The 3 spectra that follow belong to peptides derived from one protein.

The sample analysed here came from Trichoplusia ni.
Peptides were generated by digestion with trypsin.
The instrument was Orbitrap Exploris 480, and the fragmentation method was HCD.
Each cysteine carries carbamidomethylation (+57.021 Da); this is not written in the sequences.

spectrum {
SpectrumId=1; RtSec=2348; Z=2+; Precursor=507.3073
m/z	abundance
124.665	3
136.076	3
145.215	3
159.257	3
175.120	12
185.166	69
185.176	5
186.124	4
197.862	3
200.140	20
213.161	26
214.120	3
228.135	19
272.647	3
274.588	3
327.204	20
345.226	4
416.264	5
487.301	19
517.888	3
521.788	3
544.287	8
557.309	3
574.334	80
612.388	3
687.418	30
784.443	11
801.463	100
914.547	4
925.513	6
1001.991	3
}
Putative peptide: VINISAAGIR [99%]
Ions assigned: 175.12 (y1), 345.23 (y3), 416.26 (y4), 487.30 (y5), 574.33 (y6), 687.42 (y7), 801.46 (y8), 914.55 (y9), 213.16 (b2), 327.20 (b3), 557.31 (y6-17), 784.44 (y8-17), 185.17 (a2), 200.14 (int(IN-28)), 228.14 (int(IN))

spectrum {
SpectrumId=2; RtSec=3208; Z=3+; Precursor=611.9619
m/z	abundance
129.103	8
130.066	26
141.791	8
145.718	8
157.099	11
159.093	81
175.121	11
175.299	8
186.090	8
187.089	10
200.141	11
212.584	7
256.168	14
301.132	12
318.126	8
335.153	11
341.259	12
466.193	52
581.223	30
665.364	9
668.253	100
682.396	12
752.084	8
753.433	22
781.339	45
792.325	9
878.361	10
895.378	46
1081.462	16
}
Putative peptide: VGVLQNAAWNLSDMCR [99%]
Ions assigned: 175.12 (y1), 335.15 (y2), 466.19 (y3), 581.22 (y4), 668.25 (y5), 781.34 (y6), 895.38 (y7), 1081.46 (y8), 157.10 (b2), 256.17 (b3), 682.40 (b7), 753.43 (b8), 318.13 (y2-17), 878.36 (y7-17), 665.36 (b7-17), 129.10 (a2), 186.09 (int(NA)), 301.13 (int(WN)), 159.09 (Imm-W)

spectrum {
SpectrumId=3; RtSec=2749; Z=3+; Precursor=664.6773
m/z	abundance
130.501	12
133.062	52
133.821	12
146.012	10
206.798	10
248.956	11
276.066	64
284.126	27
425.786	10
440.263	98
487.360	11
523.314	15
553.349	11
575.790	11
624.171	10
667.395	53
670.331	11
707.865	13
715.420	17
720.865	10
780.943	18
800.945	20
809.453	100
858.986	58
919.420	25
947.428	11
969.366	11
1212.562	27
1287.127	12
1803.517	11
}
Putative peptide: DCVGMVREPPALNLPPAR [99%]
Ions assigned: 440.26 (y4), 553.35 (y5), 667.40 (y6), 523.31 (y10(2+)), 715.42 (y13(2+)), 780.94 (y14(2+)), 809.45 (y15(2+)), 858.99 (y16(2+)), 276.07 (b2), 1212.56 (b11), 800.95 (y15-17(2+))

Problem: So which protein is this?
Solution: HECT-type E3 ubiquitin transferase (LOC113492745, A0A7E5VD20).